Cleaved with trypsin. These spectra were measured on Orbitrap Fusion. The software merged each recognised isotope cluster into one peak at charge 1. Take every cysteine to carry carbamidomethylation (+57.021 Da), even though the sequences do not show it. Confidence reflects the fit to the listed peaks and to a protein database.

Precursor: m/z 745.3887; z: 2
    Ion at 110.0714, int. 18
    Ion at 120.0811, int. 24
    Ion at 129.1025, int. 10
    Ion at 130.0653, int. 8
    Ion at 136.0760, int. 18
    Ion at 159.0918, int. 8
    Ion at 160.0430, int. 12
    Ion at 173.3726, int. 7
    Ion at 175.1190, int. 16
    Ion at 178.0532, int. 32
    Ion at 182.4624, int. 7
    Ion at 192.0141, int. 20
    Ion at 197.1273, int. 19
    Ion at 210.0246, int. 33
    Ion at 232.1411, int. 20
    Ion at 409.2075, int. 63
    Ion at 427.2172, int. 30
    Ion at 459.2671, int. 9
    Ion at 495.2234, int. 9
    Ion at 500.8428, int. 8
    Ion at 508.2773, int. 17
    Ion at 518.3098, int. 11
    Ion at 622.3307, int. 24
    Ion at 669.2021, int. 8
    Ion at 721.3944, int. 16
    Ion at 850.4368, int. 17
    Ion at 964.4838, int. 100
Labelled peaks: 175.1190 -> y1 +R, 232.1411 -> y2 +G, 459.2671 -> y4 +NL, 622.3307 -> y5 +Y, 721.3944 -> y6 +V, 850.4368 -> y7 +E, 964.4838 -> y8 +N, 427.2172 -> b4, 409.2075 -> b4-H2O, 508.2773 -> b5-H2O, 136.0760 -> imm Y
Rank 1: (pyro)-QTLTVNEVYNLGR, 99%
Formula: C65H104N18O22
Calculated monoisotopic mass: 1488.7573 Da
Share of listed intensity explained: 58%
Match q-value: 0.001
Stretches of unproven order: Q1-T4, N10-L11